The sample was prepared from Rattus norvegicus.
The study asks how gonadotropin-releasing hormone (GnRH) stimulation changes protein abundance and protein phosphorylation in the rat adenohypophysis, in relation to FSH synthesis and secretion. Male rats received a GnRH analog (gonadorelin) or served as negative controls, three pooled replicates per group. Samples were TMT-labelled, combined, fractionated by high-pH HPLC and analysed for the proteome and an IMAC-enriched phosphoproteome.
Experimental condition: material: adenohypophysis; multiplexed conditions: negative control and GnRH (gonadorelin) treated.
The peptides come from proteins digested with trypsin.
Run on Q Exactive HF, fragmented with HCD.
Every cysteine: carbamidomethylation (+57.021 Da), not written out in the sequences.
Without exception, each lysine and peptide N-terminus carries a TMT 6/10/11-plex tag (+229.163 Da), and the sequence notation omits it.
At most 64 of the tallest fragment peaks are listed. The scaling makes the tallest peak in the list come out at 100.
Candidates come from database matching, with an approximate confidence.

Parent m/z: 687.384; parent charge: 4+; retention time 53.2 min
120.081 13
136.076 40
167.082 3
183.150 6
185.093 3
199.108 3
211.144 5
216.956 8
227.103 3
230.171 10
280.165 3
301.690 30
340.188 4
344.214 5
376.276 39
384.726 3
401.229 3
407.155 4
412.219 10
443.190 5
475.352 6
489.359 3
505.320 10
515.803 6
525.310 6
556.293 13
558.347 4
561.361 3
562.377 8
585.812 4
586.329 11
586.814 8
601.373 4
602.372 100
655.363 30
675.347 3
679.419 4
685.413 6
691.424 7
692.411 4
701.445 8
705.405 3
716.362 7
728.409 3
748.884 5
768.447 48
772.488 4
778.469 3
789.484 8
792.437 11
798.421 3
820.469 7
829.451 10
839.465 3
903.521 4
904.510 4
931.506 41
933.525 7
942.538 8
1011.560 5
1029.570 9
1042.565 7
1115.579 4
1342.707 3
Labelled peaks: 120.081 is F immonium; 136.076 is Y immonium; 167.082 is internal PS-H2O; 185.093 is internal PS; 199.108 is internal PE-CO; 227.103 is internal PE; 230.171 is tag ion; 301.690 is y3^2; 344.214 is b1; 376.276 is y1; 407.155 is internal GSFD; 412.219 is internal PSLN; 505.320 is y2; 556.293 is b3; 602.372 is y3; 655.363 is b4; 701.445 is y4; 768.447 is b5; 903.521 is a6; 931.506 is b6
Best match: NPDVLYPSLNIGSFDLAVPEK
Confidence: 0.99
Also possible: n/a
Mods: only the fixed ones
Matched intensity: 64%
Cleavages seen: 9 of 20
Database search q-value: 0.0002
Protein: Alpha-1,3/1,6-mannosyltransferase ALG2 (Alg2, A6KJG8)
Likely co-fragmented peptide: ELEDLLSPLEESVK, 3+, precursor 687.06. Ions: 562.377 is y3; 691.424 is y4; 829.451 is b5; 942.538 is b6; 1029.570 is b7